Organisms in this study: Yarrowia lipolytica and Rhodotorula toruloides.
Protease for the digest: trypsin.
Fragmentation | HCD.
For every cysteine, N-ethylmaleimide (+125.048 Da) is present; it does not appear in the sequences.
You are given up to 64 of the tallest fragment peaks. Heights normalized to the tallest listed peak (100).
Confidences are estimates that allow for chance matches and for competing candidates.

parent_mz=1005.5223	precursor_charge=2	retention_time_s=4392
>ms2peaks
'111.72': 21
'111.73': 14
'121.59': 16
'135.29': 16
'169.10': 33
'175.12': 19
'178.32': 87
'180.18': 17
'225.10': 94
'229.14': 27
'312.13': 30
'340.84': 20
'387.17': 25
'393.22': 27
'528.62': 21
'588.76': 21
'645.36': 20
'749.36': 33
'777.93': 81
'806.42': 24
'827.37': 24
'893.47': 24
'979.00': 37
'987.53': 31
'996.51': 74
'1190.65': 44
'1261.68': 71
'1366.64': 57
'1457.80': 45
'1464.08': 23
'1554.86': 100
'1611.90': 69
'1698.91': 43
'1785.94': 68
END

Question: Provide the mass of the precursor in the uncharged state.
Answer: 2009.030 Da. Working: subtract the proton mass 1.00728 from the m/z, then multiply by 2.

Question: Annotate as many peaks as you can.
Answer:
m/z 1554.86: y14
m/z 225.10: b2
m/z 777.93: y14++
m/z 996.51: p-H2O++
m/z 1261.68: y11
m/z 1611.90: y15
m/z 1785.94: y17
m/z 1457.80: y13
m/z 1190.65: y10
m/z 1698.91: y16
m/z 749.36: b8
m/z 312.13: b3
m/z 393.22: y3
m/z 893.47: y17++
m/z 175.12: y1

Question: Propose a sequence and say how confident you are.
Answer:
  SHSSGPPVASLEQNLLFAR (99%)

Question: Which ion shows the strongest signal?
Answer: The ion y14 gives the peak at m/z 1554.86; it corresponds to the last 14 residues (PPVASLEQNLLFAR), charge 1+.

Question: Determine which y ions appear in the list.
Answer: y1, y3, y10, y11, y13, y14, y15, y16 and y17.

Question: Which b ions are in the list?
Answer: b2, b3 and b8.